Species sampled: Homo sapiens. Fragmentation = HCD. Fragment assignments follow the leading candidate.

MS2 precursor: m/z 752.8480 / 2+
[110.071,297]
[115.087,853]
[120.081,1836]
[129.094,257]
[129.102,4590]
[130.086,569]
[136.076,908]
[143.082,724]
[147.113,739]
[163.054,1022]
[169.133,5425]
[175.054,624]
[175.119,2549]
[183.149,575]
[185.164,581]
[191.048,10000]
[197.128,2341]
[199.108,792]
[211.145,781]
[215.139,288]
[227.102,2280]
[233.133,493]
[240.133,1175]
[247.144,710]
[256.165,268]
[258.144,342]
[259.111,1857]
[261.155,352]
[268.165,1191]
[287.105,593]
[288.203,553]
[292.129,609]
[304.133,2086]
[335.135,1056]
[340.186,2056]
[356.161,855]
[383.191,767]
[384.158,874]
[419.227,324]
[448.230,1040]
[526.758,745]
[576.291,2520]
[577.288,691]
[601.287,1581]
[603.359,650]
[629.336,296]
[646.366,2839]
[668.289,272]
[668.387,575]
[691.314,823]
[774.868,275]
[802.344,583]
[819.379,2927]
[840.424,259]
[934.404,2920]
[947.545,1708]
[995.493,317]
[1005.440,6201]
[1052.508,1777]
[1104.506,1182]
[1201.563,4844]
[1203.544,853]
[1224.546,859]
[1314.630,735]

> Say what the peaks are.
175.119 y1 +R, 288.203 y2 +I, 448.230 y3 +C(+57.02), 576.291 y4 +Q, 691.314 y5 +D, 819.379 y6 +Q, 934.404 y7 +D, 1005.440 y8 +A, 1104.506 y9 +V, 1201.563 y10 +P, 601.287 y10^2, 1314.630 y11 +L, 191.048 b1 +(+43.01)-M(+15.99), 304.133 b2 +L, 802.344 y6-NH3, 240.133 b2-CH4SO, 163.054 a1, 169.133 internal-PV-CO, 183.149 internal-LP-CO, 197.128 internal-PV, 211.145 internal-LP, 268.165 internal-PVA, 383.191 internal-PVAD

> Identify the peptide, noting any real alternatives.
1) (+43.01)-M(+15.99)LPVADQDQC(+57.02)IR 99%

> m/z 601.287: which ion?
Peak m/z 601.287 -> y10^2: the last 10 residues (PVADQDQCIR), charge 2+.